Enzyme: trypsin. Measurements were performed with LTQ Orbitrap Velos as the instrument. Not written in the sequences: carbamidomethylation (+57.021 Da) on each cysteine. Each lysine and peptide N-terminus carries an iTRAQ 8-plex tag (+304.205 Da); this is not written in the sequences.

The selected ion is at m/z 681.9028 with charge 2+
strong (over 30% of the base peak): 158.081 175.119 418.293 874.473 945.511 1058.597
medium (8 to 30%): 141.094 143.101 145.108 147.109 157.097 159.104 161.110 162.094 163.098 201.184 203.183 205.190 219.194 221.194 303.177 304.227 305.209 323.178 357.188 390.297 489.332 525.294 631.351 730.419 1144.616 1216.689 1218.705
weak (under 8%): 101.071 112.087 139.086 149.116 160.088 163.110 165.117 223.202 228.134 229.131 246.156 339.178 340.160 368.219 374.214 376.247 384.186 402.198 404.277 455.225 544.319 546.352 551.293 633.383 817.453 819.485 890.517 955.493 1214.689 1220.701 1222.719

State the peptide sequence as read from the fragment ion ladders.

Precursor: m/z 681.9028; charge: 2+; neutral mass: 1361.791 Da.

y series from the C-terminal end, starting value H2O + H+ (19.018):
y1 175.119: +156.101 = R
y2 246.156: +71.037 = A
y3 374.214: +128.058 = Q
y5 544.319: +170.105 = possibly A + V, or G + L/I (order not shown)
y6 631.351: +87.032 = S
y7 730.419: +99.068 = V
y8 817.453: +87.034 = S
y9 874.473: +57.020 = G
y10 945.511: +71.038 = A
The last y ion falls 417.29 short of MH+, which corresponds to L/I with the terminal +304.21

b series read N-terminus first; origin at a proton (1.007):
b1 418.293: +417.286 = L/I with the terminal +304.21
b2 489.332: +71.039 = A
b3 546.352: +57.020 = G
b4 633.383: +87.031 = S
b6 819.485: +186.102 = possibly S + V (order not shown)
b7 890.517: +71.032 = A

Across the two ladders, b 890.517 to the complement of y 374.214: 99.07 = V

Answer: the peptide is LAGSVSAVQAR, with calculated mass 1361.793 Da. The masses do not tell L from I, so that choice is not read from the ladders.

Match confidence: 99%
Annotated peaks:
  101.071 immonium Q
  112.087 immonium R-NH3
  175.119 y1
  229.131 y2-NH3
  246.156 y2
  357.188 y3-NH3
  374.214 y3
  390.297 a1
  418.293 b1
  489.332 b2
  544.319 y5
  546.352 b3
  631.351 y6
  633.383 b4
  730.419 y7
  817.453 y8
  819.485 b6
  874.473 y9
  890.517 b7
  945.511 y10